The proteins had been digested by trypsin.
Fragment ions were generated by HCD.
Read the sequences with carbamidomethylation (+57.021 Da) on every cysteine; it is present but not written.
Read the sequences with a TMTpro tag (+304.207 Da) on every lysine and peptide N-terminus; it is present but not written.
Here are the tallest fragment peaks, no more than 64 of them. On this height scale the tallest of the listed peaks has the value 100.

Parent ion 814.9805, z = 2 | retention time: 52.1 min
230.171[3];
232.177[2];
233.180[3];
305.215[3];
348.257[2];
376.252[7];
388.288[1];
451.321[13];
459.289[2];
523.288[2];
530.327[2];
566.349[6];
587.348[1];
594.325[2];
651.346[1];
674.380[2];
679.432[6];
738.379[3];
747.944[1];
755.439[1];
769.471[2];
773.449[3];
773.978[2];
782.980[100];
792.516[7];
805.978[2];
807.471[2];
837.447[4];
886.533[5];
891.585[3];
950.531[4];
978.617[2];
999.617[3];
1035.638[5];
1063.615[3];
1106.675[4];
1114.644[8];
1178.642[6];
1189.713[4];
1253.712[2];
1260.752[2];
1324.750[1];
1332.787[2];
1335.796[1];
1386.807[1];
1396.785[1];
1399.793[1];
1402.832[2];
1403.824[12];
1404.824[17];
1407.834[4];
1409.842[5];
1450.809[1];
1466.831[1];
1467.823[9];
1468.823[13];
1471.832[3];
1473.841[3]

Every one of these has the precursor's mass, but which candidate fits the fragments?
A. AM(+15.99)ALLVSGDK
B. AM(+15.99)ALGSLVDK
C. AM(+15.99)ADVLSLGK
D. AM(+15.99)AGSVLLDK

D.

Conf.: 99%
What each peak is:
451.321 → y1
566.349 → y2
679.432 → y3
792.516 → y4
891.585 → y5
978.617 → y6
1035.638 → y7
1106.675 → y8
1253.712 → y9
376.252 → b1
523.288 → b2
594.325 → b3
651.346 → b4
738.379 → b5
837.447 → b6
950.531 → b7
1063.615 → b8
1178.642 → b9
1189.713 → y9-CH4SO
459.289 → b2-CH4SO
530.327 → b3-CH4SO
587.348 → b4-CH4SO
674.380 → b5-CH4SO
773.449 → b6-CH4SO
886.533 → b7-CH4SO
999.617 → b8-CH4SO
1114.644 → b9-CH4SO
348.257 → a1
782.980 → parent-CH4SO++
805.978 → parent-H2O++
305.215 → intact tag